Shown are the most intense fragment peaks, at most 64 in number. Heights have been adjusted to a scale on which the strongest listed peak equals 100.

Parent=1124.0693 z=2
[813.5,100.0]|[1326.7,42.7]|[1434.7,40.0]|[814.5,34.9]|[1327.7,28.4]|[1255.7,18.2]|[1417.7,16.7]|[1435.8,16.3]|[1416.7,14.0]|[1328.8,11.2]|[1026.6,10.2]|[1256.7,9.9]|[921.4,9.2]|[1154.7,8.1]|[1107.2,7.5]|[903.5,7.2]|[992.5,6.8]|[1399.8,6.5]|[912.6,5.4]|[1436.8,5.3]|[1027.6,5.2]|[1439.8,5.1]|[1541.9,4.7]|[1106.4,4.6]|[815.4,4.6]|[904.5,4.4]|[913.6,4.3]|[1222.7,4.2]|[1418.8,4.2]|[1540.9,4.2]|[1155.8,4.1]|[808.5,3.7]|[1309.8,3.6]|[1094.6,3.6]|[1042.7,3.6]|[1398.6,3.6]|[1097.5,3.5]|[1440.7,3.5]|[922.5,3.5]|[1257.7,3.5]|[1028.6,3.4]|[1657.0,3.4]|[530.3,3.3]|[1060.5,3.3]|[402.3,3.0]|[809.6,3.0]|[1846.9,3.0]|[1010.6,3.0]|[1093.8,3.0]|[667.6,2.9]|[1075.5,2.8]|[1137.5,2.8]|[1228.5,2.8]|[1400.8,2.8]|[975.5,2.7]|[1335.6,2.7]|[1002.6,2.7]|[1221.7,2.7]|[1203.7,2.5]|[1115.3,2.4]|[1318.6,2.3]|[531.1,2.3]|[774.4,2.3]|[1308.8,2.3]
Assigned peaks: 402.3 y4; 530.3 y5; 813.5 y7; 912.6 y8; 1026.6 y9; 1154.7 y10; 1255.7 y11; 1326.7 y12; 1439.8 y13; 1540.9 y14; 808.5 b7; 921.4 b8; 992.5 b9; 1221.7 b11; 1335.6 b12; 1434.7 b13; 1137.5 y10-NH3; 1308.8 y12-H2O; 1309.8 y12-NH3; 903.5 b8-H2O; 975.5 b9-NH3; 1075.5 b10-H2O; 1203.7 b11-H2O; 1318.6 b12-NH3; 1416.7 b13-H2O; 1417.7 b13-NH3; 1115.3 precursor-H2O²⁺; 814.5 y7 M+1; 904.5 b8-H2O M+1; 922.5 b8 M+1; 1027.6 y9 M+1; 1155.8 y10 M+1; 1256.7 y11 M+1; 1327.7 y12 M+1; 1418.8 b13-NH3 M+1; 1435.8 b13 M+1; 1440.7 y13 M+1; 1541.9 y14 M+1
Candidate sequences:
1. LESDFDTIATQNVPWQGVVK, secure
Mods: none | Molecular formula: C101H155N25O33 | Calculated mass: 2246.1219 Da | Cleavages seen: 10 of 19 | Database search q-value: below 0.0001 | Order not fixed by the main ion series: L1-D6, P14-W15, G17-K20

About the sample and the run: Organisms in this study: Bathymodiolus thermophilus and Bathymodiolus azoricus. Conditions of this sample: material: gill tissue. Enzyme: trypsin. Fragment m/z values are accurate only to about 0.5.